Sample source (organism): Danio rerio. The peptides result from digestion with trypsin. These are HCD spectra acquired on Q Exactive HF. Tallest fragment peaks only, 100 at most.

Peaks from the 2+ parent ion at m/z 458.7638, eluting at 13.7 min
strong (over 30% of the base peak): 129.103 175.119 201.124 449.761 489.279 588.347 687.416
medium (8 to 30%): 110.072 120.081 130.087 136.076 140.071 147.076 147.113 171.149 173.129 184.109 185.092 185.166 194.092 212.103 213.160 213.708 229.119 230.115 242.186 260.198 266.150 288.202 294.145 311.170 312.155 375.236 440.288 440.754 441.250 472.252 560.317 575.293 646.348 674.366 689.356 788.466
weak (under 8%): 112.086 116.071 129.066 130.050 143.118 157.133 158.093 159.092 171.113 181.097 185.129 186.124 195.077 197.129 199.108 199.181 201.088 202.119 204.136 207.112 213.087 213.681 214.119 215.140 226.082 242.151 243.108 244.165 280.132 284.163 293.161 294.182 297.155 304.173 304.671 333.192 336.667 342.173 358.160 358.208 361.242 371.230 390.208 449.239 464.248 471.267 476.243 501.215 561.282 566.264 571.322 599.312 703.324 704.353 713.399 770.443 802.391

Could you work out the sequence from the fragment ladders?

The precursor appears at m/z 458.7638 with charge 2+; its neutral mass is 915.513 Da.

y series (read from the C-terminus; start 19.018, water plus a proton):
y1 175.119: +156.101 = R
y2 288.202: +113.083 = L/I
y3 375.236: +87.034 = S
y4 489.279: +114.043 = N
y5 588.347: +99.068 = V
y6 687.416: +99.069 = V
y7 788.466: +101.050 = T
From the last y ion to the whole peptide (MH+): 128.05 = Q

The matched peptide reads QTVVNSIR and has a calculated mass of 915.514 Da. Note that the steps do not separate L from I.

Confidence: very high
Labelled peaks:
* 112.086 = imm R-NH3
* 158.093 = y1-NH3
* 173.129 = int. TV-CO
* 175.119 = y1
* 186.124 = int. VN-CO
* 201.124 = int. TV
* 202.119 = a2
* 212.103 = b2-H2O
* 213.087 = b2-NH3
* 214.119 = int. VN
* 230.115 = b2
* 288.202 = y2
* 311.170 = b3-H2O
* 312.155 = b3-NH3
* 358.208 = y3-NH3
* 375.236 = y3
* 449.761 = prec-H2O^2
* 471.267 = y4-H2O
* 472.252 = y4-NH3
* 489.279 = y4
* 571.322 = y5-NH3
* 588.347 = y5
* 687.416 = y6
* 788.466 = y7